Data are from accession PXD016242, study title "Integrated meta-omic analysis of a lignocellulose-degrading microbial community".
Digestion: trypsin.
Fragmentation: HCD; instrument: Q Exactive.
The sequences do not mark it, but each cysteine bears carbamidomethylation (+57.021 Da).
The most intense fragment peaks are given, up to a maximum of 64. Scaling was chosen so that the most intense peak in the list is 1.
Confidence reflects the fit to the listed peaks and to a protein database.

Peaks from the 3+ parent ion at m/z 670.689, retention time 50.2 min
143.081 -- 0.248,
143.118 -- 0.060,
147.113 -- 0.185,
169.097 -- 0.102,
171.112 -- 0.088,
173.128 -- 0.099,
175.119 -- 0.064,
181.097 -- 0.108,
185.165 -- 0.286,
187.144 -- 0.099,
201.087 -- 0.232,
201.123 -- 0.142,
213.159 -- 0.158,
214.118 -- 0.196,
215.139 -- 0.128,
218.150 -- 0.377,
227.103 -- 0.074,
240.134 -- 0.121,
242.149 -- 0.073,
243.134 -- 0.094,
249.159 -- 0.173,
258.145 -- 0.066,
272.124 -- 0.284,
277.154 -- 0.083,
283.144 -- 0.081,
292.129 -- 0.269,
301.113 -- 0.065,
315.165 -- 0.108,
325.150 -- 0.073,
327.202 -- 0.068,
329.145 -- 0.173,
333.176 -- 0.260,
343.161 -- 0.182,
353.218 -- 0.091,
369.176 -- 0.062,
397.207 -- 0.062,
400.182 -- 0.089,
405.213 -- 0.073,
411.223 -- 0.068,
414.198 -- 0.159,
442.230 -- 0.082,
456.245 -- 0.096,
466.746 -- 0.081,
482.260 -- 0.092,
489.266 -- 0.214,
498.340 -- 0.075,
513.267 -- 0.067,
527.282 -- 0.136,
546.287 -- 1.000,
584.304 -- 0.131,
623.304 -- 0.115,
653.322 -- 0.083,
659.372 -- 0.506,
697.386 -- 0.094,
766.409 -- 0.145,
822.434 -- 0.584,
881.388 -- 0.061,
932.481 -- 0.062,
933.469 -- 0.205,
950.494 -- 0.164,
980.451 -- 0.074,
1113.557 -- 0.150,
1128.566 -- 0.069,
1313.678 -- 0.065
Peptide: AAAEALGLSLYQYIGGVN(deam)AK
Match probability: 99%
Modifications: deamidation on N18
Formula: C91H144N22O29
Monoisotopic mass: 2009.0470 Da
Cleavages seen: 16 of 19
Source protein: Enolase (eno, A3DBQ5)
Position in protein: 124-143
Species: Acetivibrio thermocellus
Measured neutral mass: 2009.045 Da
Peaks accounted for: 143.081 -> b2, 143.118 -> internal LG-CO, 147.113 -> y1, 171.112 -> internal LG, 201.087 -> internal AE, 201.123 -> y2-NH3, 214.118 -> b3, 218.150 -> y2, 240.134 -> internal GLS-H2O, 242.149 -> internal ALG, 249.159 -> internal LY-CO, 258.145 -> internal GLS, 272.124 -> internal AAE, 277.154 -> internal LY, 292.129 -> internal YQ, 315.165 -> y3-H2O, 325.150 -> b4-H2O, 327.202 -> internal IGGV, 329.145 -> internal GGVN(deam), 333.176 -> y3, 343.161 -> b4, 405.213 -> internal LYQ, 414.198 -> b5, 489.266 -> y5, 527.282 -> b6, 546.287 -> y6, 584.304 -> b7, 659.372 -> y7, 697.386 -> b8, 766.409 -> b9-H2O, 822.434 -> y8, 933.469 -> y9-NH3, 950.494 -> y9, 1113.557 -> y10, 1313.678 -> y12